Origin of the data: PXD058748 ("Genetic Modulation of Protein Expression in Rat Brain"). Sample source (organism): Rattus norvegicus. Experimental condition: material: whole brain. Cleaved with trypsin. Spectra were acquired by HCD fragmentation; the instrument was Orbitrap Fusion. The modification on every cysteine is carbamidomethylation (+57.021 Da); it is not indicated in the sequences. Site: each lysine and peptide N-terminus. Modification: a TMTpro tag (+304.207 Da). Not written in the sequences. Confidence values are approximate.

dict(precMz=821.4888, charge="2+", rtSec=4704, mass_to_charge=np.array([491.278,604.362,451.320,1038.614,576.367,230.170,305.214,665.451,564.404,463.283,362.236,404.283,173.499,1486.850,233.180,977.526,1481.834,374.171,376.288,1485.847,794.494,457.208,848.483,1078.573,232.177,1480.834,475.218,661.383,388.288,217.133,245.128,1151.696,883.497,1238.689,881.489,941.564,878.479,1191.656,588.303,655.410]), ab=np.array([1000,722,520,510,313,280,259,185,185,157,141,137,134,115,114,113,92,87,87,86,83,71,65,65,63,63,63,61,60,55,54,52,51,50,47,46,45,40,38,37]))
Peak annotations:
217.13	int(PF-CO)
245.13	int(PF)
305.21	cleaved tag
362.24	b1
374.17	int(PFE)
451.32	y1
463.28	a2
475.22	int(PFET)
491.28	b2
564.40	y2
576.37	a3
588.30	int(PFETL)
604.36	b3
665.45	y3
794.49	y4
848.48	b5
941.56	y5
977.53	b6
1038.61	y6
1078.57	b7
1151.70	y7
1191.66	b8
Top candidate: GEIPFETLK
Certainty: 0.99
Chemical formula: C64[13C]14H126N12[15N]4O21
Mass error: -0.2 ppm
Bonds covered: 8 of 8
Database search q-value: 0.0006
Species: Rattus norvegicus
Order taken from the database: none